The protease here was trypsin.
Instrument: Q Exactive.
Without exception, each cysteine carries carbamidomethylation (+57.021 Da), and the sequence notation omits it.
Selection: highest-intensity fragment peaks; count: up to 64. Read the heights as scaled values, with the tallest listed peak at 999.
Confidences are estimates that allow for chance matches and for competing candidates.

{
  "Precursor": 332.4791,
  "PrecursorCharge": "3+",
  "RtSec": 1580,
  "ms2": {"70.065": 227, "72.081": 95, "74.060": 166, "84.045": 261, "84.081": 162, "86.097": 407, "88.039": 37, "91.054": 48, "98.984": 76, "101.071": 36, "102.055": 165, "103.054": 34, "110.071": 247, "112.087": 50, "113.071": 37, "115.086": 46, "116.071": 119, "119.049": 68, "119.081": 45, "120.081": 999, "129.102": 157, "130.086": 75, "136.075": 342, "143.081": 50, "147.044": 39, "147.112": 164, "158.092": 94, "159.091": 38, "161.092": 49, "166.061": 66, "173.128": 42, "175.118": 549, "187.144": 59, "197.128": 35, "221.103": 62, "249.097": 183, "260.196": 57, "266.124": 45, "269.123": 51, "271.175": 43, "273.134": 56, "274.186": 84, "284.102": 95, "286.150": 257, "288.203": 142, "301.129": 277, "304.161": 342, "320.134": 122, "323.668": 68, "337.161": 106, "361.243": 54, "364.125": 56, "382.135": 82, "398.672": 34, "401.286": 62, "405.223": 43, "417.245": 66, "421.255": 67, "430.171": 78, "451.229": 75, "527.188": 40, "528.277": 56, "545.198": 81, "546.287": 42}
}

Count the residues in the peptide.
7 residues long.

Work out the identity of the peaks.
  175.118 y1 +R
  304.161 y2 +E
  451.229 y3 +F
  301.129 b2 +YH
  430.171 b3 +E
  545.198 b4 +D
  158.092 y1-NH3
  286.150 y2-H2O
  527.188 b4-H2O
  273.134 a2
  364.125 internal-HED-H2O
  382.135 internal-HED
  84.045 immonium E-H2O
  88.039 immonium D
  102.055 immonium E
  110.071 immonium H
  112.087 immonium R-NH3
  120.081 immonium F
  136.075 immonium Y

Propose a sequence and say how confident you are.
YHEDFER, 99%